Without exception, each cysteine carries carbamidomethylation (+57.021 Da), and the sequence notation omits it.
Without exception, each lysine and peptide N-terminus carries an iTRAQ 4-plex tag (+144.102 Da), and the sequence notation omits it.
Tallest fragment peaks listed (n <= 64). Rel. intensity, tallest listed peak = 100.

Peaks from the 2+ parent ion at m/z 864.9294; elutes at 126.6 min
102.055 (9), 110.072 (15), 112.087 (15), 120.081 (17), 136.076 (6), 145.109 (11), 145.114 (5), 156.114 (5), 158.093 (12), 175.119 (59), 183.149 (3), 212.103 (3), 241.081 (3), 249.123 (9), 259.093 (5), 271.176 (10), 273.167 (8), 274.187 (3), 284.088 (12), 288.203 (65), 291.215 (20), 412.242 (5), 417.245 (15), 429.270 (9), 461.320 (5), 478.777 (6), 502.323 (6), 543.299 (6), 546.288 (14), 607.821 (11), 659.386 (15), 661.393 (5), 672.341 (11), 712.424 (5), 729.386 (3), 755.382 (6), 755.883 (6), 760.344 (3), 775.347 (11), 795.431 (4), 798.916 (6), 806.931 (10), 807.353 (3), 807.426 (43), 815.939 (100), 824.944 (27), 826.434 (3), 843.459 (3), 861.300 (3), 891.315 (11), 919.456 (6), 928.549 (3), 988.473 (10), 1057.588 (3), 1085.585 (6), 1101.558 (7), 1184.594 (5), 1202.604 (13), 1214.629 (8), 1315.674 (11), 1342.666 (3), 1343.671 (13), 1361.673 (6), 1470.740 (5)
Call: QRTLS[Phospho]MIEEEIR 95%
Molecular formula: C66[13C]3H122N20[15N]O26PS | Calculated monoisotopic mass: 1727.8399 Da | Precursor mass error: +2.5 ppm | Intensity explained: 61% | Bonds covered: 7 of 11 | Source protein: PALM2-AKAP2 fusion protein (Pakap, O54931) | Location: 932-943 | Measured neutral mass: 1727.844 Da
Identified fragments: 102.055: E immonium, 112.087: R-NH3 immonium, 145.109: cleaved tag, 158.093: y1-NH3, 175.119: y1, 241.081: int. EE-H2O, 259.093: int. EE, 271.176: y2-NH3, 273.167: b1, 288.203: y2, 412.242: b2-NH3, 417.245: y3, 429.270: b2, 478.777: b7-H3PO4^2, 502.323: a3, 543.299: b8-H3PO4^2, 546.288: y4, 607.821: b9-H3PO4^2, 672.341: b10-H3PO4^2, 712.424: b5-H3PO4, 815.939: precursor-H3PO4^2, 843.459: b6-H3PO4, 919.456: y7, 988.473: y8-H3PO4, 1085.585: b8-H3PO4, 1101.558: y9-H3PO4, 1202.604: y10-H3PO4, 1214.629: b9-H3PO4, 1343.671: b10-H3PO4

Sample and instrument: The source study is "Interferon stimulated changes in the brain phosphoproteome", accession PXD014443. Taxonomy: Mus musculus. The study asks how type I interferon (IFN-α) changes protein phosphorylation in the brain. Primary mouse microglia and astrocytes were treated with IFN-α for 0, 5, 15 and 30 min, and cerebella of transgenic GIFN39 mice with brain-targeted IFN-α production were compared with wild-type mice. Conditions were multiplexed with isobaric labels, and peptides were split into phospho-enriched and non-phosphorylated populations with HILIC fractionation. Sample conditions: material: primary astrocytes; extract: singly phosphorylated peptides; fraction: 2. The sample was digested using trypsin. For these measurements the instrument was Q Exactive.